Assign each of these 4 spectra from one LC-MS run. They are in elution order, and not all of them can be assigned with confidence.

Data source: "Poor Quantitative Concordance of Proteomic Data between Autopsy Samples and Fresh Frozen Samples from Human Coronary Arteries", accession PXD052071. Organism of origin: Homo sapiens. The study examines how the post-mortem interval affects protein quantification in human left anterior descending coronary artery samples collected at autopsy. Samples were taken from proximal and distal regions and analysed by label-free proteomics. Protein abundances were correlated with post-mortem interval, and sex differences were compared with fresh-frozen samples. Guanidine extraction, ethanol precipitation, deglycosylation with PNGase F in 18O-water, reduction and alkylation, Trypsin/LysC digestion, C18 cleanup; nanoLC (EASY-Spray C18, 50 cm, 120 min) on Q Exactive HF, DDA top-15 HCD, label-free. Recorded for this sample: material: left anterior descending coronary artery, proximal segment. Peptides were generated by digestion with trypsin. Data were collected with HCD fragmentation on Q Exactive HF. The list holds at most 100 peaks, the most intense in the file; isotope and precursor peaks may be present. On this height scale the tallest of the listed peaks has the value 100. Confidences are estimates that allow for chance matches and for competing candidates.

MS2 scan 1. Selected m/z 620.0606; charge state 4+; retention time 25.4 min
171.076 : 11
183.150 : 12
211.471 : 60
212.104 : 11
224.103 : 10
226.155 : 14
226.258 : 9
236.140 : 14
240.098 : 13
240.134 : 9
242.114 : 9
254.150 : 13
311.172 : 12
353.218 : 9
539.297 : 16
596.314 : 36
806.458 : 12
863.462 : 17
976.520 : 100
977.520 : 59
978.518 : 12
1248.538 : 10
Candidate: GPVGPSGPP(+15.99)GKDGTSGHP(+15.99)GPIGPP(+15.99)GPR
Chance of being right: 30%
Lower-ranked matches: none in contention
Ion assignments: 171.076 [P(+15.99)G internal], 224.103 [GPS-18 internal], 226.155 [a3], 236.140 [b3-18], 242.114 [GPS internal], 254.150 [b3], 311.172 [b4], 539.297 [y5], 596.314 [y6], 806.458 [y8], 863.462 [y9], 976.520 [y10], 977.520 [y10 isotope], 978.518 [y10 2nd isotope]

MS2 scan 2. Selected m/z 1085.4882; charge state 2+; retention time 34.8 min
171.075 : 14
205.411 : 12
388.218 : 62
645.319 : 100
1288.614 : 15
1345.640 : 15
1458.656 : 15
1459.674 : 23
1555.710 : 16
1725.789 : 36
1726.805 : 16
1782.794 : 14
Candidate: GSDGQP(+15.99)GPP(+15.99)GPP(+15.99)GTAGFP(+15.99)GSP(+15.99)GAK
Chance of being right: 35%
Lower-ranked matches: none in contention
Ion assignments: 171.075 [P(+15.99)G internal], 388.218 [y4], 645.319 [y7], 1288.614 [y14], 1345.640 [y15], 1725.789 [y19], 1726.805 [y19 isotope]

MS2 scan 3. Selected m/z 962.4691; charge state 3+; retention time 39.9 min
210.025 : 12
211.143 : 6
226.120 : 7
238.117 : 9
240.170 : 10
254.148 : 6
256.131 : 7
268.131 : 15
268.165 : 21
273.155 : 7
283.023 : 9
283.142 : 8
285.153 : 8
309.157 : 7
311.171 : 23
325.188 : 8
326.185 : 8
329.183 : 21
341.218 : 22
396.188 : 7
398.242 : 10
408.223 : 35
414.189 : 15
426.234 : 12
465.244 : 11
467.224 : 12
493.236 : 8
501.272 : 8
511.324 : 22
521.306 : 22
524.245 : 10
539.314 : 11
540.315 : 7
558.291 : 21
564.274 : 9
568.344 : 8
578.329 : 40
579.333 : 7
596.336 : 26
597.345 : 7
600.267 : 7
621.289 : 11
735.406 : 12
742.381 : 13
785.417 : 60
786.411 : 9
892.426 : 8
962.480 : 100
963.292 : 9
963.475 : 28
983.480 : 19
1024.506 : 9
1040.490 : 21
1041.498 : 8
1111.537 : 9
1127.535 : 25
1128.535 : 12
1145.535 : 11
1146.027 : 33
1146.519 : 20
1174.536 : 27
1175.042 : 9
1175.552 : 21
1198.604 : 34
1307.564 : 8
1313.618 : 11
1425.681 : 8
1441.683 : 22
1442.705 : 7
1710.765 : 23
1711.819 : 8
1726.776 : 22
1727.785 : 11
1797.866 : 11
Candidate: GLTGPIGPP(+15.99)GPAGAP(+15.99)GDKGESGPSGP(+15.99)AGPTGAR
Chance of being right: 30%
Lower-ranked matches: none in contention
Ion assignments: 211.143 [PI internal], 254.148 [b3-18], 268.165 [GPI internal], 311.171 [b4-18], 325.188 [GPIG internal], 329.183 [b4], 396.188 [P(+15.99)GPAG internal], 408.223 [b5-18], 426.234 [b5], 467.224 [P(+15.99)GPAGA internal], 493.236 [PP(+15.99)GPAG internal], 501.272 [y5], 511.324 [a6], 521.306 [b6-18], 539.314 [b6], 540.315 [b6 isotope], 558.291 [y6], 564.274 [y13^2], 568.344 [a7], 578.329 [b7-18], 579.333 [b7-18 isotope], 596.336 [b7], 597.345 [b7 isotope], 742.381 [y8], 983.480 [y11], 1040.490 [y24^2], 1127.535 [y13], 1128.535 [y13 isotope], 1145.535 [y26^2], 1313.618 [y15], 1441.683 [y16], 1726.776 [y19], 1727.785 [y19 isotope], 1797.866 [y20]

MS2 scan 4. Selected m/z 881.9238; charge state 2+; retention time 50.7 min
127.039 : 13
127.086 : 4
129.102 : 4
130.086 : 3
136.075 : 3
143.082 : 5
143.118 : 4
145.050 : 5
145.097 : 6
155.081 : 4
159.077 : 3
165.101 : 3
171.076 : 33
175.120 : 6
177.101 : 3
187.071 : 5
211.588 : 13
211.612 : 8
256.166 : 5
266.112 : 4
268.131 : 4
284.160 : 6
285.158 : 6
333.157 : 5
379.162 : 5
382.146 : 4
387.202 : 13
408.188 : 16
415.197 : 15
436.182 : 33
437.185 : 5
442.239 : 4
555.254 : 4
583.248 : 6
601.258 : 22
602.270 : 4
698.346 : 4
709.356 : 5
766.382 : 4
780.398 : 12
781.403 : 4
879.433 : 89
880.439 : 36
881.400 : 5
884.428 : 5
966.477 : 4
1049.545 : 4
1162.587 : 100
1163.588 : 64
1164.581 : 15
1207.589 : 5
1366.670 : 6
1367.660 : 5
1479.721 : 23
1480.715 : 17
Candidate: EGPP(+15.99)GFP(+15.99)GLP(+15.99)GPP(+15.99)GPP(+15.99)GR
Chance of being right: 65%
Lower-ranked matches: none in contention
Ion assignments: 127.086 [GP-28 internal], 143.082 [P(+15.99)G-28 internal], 155.081 [GP internal], 159.077 [a2], 171.076 [P(+15.99)G internal], 175.120 [y1], 187.071 [b2], 266.112 [b3-18], 268.131 [GPP(+15.99) internal], 284.160 [P(+15.99)GL internal], 379.162 [b4-18], 415.197 [PP(+15.99)GF internal], 436.182 [b5-18], 437.185 [b5-18 isotope], 442.239 [y4], 583.248 [b6-18], 601.258 [b6], 709.356 [y7], 766.382 [y8], 879.433 [y9], 880.439 [y9 isotope], 884.428 [b9], 1049.545 [y11], 1162.587 [y12], 1163.588 [y12 isotope], 1366.670 [y14], 1479.721 [y15], 1480.715 [y15 isotope]